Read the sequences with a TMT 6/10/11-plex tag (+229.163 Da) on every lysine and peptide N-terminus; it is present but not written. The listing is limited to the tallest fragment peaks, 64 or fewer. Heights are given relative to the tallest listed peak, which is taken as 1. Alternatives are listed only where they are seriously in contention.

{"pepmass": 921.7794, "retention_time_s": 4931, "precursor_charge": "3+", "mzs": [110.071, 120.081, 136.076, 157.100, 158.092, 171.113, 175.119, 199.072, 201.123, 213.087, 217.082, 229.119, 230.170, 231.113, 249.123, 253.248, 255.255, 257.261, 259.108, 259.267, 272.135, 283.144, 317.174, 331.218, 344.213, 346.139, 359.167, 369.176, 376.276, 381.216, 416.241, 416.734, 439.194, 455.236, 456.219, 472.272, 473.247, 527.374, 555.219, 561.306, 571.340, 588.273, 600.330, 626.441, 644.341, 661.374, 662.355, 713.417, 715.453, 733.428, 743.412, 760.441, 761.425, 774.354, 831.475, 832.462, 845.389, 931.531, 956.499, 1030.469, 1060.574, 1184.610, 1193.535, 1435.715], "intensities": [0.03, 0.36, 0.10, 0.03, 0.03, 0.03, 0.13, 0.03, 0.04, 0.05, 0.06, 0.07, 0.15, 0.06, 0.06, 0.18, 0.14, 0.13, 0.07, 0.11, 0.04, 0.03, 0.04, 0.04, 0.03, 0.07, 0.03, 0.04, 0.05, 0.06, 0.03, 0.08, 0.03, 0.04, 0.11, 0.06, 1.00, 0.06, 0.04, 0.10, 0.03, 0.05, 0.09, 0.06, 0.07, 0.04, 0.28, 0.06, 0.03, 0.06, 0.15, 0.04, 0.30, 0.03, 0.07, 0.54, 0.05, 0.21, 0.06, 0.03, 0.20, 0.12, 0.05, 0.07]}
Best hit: TTQ[+0.9840]TVAVEFDTFYNAAWDPSNR (confident)
Molecular formula: C121[13C]4H180N29[15N]O41
Precursor error: +5.0 ppm
Intensity explained: 70%
Cleavages seen: 14 of 21
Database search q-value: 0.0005
Precursor neutral mass: 2762.316 Da
Marked peaks: y4+ 473.247; b6+ 832.462; immonium F 120.081; b5+ 761.425; b4+ 662.355; b7+ 931.531; b8+ 1060.574; cleaved tag 230.170; b5-H2O+ 743.412; y1+ 175.119; y4-NH3+ 456.219; immonium Y 136.076; b3+ 561.306; b4-H2O+ 644.341; int(VE) 229.119; a5+ 733.428; int(TF-H2O) 231.113; int(TF) 249.123; int(DT) 217.082; y10+ 1193.535; y7+ 845.389; y5+ 588.273; int(DP) 213.087; int(TV) 201.123; y4-H2O+ 455.236; y2-NH3+ 272.135; b1+ 331.218; y1-NH3+ 158.092; y9+ 1030.469; int(DT-H2O) 199.072; y3-NH3+ 359.167; int(VA) 171.113; y6+ 774.354

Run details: The sample was prepared from Lathyrus oleraceus subsp. oleraceus. Sample conditions: material: seed protein isolate. Peptides were produced with trypsin as the protease. Tandem mass spectra were obtained on Q Exactive.